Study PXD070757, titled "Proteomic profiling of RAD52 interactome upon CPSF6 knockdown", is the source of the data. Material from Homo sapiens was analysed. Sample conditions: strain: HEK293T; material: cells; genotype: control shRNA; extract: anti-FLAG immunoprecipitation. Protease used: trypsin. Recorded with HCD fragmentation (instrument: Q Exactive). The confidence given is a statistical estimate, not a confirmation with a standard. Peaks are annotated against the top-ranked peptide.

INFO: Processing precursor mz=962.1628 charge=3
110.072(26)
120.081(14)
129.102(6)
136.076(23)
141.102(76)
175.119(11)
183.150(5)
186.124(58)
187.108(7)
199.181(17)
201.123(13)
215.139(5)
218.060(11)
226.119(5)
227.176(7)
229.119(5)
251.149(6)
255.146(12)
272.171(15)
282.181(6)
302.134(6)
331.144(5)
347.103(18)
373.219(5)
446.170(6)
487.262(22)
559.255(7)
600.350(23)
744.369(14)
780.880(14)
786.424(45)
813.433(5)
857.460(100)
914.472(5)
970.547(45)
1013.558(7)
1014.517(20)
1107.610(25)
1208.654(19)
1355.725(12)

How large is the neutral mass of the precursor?
Result 2883.467 Da; calc: (m/z − 1.00728) × 3.

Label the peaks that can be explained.
175.119: y1+ +R, 272.171: y2+ +P, 373.219: y3+ +T, 487.262: y4+ +N, 600.350: y5+ +I, 786.424: y6+ +W, 970.547: y8+ +LA, 1107.610: y9+ +H, 1208.654: y10+ +T, 1355.725: y11+ +F, 186.124: b1+ +[Carbamidomethyl]-K, 744.369: b6+, 857.460: b7+ +L, 914.472: b8+ +G, 1013.558: b9+ +V, 1014.517: b18++, 255.146: y2-NH3+, 282.181: b2-NH3+, 141.102: b2-H2O++, 187.108: internal-VS, 201.123: internal-EV-CO, 218.060: internal-GC[Carbamidomethyl], 229.119: internal-EV, 251.149: internal-HL, 302.134: internal-SVD, 331.144: internal-LGC[Carbamidomethyl], 347.103: internal-GC[Carbamidomethyl]E, 446.170: internal-GC[Carbamidomethyl]EV, 110.072: immonium H, 120.081: immonium F

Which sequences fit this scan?
[Carbamidomethyl]-KLGC[Carbamidomethyl]EVLGVSVDSQFTHLAWINTPR
Reliability: probable, 85%
Lower-ranked matches: something else (unlikely, 15%)